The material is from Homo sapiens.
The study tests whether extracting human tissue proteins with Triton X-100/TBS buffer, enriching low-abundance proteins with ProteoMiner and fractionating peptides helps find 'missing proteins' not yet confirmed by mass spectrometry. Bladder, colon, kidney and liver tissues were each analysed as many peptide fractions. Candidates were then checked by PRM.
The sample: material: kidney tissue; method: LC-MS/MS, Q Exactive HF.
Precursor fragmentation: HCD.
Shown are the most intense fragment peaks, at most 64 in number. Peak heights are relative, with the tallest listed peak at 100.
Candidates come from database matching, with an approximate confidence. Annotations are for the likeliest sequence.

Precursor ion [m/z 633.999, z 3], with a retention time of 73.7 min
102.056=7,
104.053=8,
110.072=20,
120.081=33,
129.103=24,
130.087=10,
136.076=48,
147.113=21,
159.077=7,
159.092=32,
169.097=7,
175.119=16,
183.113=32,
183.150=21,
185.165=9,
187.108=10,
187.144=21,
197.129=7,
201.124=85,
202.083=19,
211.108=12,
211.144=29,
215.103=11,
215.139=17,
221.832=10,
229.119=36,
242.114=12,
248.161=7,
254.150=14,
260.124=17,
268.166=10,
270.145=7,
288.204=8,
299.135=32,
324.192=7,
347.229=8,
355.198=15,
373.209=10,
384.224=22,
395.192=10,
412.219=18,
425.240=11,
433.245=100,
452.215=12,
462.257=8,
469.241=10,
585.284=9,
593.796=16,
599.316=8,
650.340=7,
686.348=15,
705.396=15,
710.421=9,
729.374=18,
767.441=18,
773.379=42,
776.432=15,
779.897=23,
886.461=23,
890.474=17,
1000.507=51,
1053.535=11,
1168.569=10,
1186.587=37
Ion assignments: y1 +K 147.113, y3 +SI 347.229, y4 +D 462.257, y5 +H 599.316, y6 +S 686.348, y7 +S 773.379, y8 +L 886.461, y9 +N 1000.507, y10 +W 1186.587, y10^2+ 593.796, y11^2+ +L 650.340, y13^2+ +GT 729.374, y14^2+ +T 779.897, b2 +EV 229.119, y1-H2O 129.103, y1-NH3 130.087, y10-H2O 1168.569, y10-NH3^2+ 585.284, b2-H2O 211.108, b3-H2O 324.192, b4-H2O 425.240, a1 102.056, a2 201.124, TG internal 159.077, IT-CO internal 187.144, IT-H2O internal 197.129, IT internal 215.139, TGT-H2O internal 242.114, TGT internal 260.124, ITGT internal 373.209, immonium H 110.072, immonium W 159.092
Proposed peptide: EVITGTLWNLSSHDSIK [99%]
Calculated mass: 1898.9738 Da
Protein: Catenin delta-1 (CTNND1, O60716)
Residues: 470-486
Organism: Homo sapiens
Precursor neutral mass: 1898.975 Da